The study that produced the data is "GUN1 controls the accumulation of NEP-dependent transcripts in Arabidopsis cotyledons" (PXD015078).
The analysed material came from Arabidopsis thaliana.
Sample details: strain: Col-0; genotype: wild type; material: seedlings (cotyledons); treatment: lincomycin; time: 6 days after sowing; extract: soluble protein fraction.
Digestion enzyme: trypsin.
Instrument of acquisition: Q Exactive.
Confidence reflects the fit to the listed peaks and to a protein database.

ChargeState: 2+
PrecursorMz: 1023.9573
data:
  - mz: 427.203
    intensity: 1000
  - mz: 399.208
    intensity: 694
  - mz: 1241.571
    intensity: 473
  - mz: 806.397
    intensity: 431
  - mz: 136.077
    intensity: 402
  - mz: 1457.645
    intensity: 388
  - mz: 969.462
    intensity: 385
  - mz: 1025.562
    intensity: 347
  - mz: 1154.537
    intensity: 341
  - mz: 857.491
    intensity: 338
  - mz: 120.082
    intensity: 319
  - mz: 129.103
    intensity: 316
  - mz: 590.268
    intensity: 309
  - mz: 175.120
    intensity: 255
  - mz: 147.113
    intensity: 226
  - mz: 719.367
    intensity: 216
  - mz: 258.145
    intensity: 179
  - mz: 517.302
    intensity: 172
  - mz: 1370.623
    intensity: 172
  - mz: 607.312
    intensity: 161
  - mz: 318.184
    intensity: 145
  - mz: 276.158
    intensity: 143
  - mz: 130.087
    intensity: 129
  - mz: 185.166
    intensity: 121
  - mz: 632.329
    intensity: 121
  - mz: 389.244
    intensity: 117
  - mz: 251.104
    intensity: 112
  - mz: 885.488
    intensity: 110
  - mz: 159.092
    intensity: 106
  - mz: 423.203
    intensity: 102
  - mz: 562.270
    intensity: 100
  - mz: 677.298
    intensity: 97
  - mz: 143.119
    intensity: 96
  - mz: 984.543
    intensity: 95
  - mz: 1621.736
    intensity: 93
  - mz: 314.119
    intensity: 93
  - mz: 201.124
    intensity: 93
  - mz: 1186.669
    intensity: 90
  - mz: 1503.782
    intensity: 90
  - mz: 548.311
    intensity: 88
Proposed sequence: C(+39.99)LGLYSESGQYSSDQIEK (fair)
Fragment matches: 129.103 y1-18, 130.087 y1-17, 136.077 imm(Y), 147.113 y1, 251.104 internal YS, 258.145 y2-18, 276.158 y2, 314.119 b3, 389.244 y3, 399.208 a4, 427.203 b4, 517.302 y4, 562.270 a5, 590.268 b5, 632.329 y5, 677.298 b6, 719.367 y6, 806.397 y7, 969.462 y8, 1154.537 y10, 1241.571 y11, 1370.623 y12, 1457.645 y13